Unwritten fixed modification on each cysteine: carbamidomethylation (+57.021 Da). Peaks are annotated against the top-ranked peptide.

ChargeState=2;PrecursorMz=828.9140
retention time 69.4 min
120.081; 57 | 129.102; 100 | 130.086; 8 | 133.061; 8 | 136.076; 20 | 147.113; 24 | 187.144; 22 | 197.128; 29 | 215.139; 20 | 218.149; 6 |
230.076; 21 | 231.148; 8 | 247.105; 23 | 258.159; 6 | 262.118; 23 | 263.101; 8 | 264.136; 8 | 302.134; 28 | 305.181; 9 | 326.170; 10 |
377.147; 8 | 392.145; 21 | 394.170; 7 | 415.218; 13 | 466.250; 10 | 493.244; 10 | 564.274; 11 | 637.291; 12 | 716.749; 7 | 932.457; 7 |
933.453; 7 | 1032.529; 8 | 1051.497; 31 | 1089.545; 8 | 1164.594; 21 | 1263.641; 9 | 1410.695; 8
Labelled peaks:
133.061  y1
247.105  y2
394.170  y3
493.244  y4
215.139  b2
415.218  b4
1051.497  b9
1164.594  b10
1263.641  b11
230.076  y2-NH3
377.147  y3-NH3
197.128  b2-H2O
326.170  b3-H2O
187.144  a2
262.118  internal FN
302.134  internal TEA
120.081  imm F
Possible identities:
- ITEALEQEHIVFNN	99%
Mods: none
Monoisotopic mass: 1655.8155 Da
Mass error: -1.2 ppm
Share of listed intensity explained: 54%
Backbone bonds with an ion: 7 of 13
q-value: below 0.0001
Protein: Transcriptional regulator (SMU_331, Q8DVX8)
Taxon: Streptococcus mutans
Order not fixed by the main ion series: I1-T2, E3-A4, L5-H9

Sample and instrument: The sample was sourced from Streptococcus mutans serotype C. The proteins had been digested by trypsin. For these measurements the instrument was Q Exactive HF.